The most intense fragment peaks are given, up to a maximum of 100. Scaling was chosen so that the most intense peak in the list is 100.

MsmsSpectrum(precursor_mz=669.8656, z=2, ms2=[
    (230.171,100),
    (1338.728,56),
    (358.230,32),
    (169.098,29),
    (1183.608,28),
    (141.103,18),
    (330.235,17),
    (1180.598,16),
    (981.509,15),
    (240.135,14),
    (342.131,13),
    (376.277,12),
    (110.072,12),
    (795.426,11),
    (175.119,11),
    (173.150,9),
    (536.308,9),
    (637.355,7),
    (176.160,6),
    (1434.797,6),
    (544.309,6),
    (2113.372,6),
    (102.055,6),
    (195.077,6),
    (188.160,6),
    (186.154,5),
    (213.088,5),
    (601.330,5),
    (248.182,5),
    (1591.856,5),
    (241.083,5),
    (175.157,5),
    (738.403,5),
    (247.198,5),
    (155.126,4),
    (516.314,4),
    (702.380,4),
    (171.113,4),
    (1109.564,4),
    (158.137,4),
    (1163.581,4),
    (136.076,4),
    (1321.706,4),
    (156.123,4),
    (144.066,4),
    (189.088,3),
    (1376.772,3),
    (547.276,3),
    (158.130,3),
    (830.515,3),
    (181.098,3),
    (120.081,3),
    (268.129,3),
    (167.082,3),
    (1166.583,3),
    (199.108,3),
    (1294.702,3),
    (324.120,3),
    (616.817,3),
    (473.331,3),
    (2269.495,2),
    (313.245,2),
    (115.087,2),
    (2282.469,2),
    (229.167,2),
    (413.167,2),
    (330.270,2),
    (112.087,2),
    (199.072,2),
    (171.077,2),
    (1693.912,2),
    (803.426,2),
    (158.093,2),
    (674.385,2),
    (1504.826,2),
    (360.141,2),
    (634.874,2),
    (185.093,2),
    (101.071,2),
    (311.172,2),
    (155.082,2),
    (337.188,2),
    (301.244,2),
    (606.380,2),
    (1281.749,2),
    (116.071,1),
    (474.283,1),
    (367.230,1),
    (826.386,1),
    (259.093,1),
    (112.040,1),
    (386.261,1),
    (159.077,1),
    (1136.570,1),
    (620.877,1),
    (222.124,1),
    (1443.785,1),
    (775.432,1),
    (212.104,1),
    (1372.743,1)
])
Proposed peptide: [+229.1629]-QWGTTC[+57.0215]K[+229.1629]
Confidence: 99%
Also possible: none
Modified residues: a TMT 6/10/11-plex tag on the N-terminus, carbamidomethylation on C6 and a TMT 6/10/11-plex tag on K7
Elemental formula: C53[13C]8H97N13[15N]2O16S
Precursor error: -0.1 ppm
Share of listed intensity explained: 45%
Cleavages seen: 6 of 6
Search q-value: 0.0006
Taxon: Homo sapiens
Observed mass: 1337.717 Da
Ions assigned: {"imm(Q)": 101.07, "tag ion": 230.17, "a1": 330.24, "b1": 358.23, "y1": 376.28, "a2": 516.31, "y2": 536.31, "b2": 544.31, "b3": 601.33, "y3": 637.36, "a4": 674.39, "b4": 702.38, "y4": 738.40, "a5": 775.43, "y5": 795.43, "b5": 803.43, "y6": 981.51, "prec": 1338.73}

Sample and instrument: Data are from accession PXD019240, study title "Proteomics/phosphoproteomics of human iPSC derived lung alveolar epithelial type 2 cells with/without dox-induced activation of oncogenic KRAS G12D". Biological source: Homo sapiens. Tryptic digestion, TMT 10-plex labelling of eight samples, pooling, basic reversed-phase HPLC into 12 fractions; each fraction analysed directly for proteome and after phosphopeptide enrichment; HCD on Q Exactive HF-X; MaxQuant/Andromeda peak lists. The sample: strain: iPSC line with NKX2-1 GFP and SFTPC tdTomato reporters; material: iPSC-derived alveolar epithelial type 2 cells; genotype: doxycycline-inducible KRAS G12D in AAVS1; extract: whole proteome; tmt mix: doxycycline vs vehicle. The digest was prepared with trypsin. Source instrument: Q Exactive HF-X. Multiply charged fragments may be listed at their singly charged m/z, since the data were charge-deconvoluted.